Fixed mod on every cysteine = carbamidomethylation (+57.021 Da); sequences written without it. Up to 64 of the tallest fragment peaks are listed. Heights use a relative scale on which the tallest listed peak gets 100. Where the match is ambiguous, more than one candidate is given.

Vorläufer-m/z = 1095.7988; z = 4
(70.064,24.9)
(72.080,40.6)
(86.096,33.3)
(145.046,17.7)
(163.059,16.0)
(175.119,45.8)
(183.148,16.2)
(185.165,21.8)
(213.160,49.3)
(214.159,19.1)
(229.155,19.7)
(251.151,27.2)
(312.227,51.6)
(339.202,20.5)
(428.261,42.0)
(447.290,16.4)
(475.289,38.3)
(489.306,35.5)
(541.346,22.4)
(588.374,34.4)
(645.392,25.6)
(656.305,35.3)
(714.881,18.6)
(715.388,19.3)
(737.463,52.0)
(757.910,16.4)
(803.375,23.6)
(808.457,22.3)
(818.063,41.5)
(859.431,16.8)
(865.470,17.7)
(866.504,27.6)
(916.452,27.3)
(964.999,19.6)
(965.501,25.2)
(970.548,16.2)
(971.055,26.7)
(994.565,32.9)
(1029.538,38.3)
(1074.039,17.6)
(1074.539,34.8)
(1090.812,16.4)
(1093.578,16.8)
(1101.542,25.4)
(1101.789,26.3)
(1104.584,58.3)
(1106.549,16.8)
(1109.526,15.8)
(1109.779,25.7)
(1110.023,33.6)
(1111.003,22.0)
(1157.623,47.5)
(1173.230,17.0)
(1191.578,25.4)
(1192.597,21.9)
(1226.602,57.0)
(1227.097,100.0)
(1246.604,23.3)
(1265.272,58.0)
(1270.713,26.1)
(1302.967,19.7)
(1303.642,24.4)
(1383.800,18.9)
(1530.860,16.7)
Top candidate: VLVYLGYGSLVNKYCAQPSFCPNELLQPLHDLAAEASSR
Assignment confidence: tentative, 60%
Lower-ranked matches: none
Neutral mass: 4379.166 Da
Peak identities: 70.064 P immonium, 72.080 V immonium, 86.096 L/I immonium, 175.119 y1, 185.165 a2, 213.160 b2, 312.227 b3, 339.202 int LQP, 475.289 b4, 489.306 int LVYL, 588.374 b5, 645.392 b6, 808.457 b7, 818.063 y22+++, 865.470 b8, 964.999 b17++, 965.501 b17++ isotope, 1191.578 y32+++, 1226.602 y22++, 1227.097 y22++ isotope

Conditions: The proteins were cleaved with trypsin. Frag. method: CID.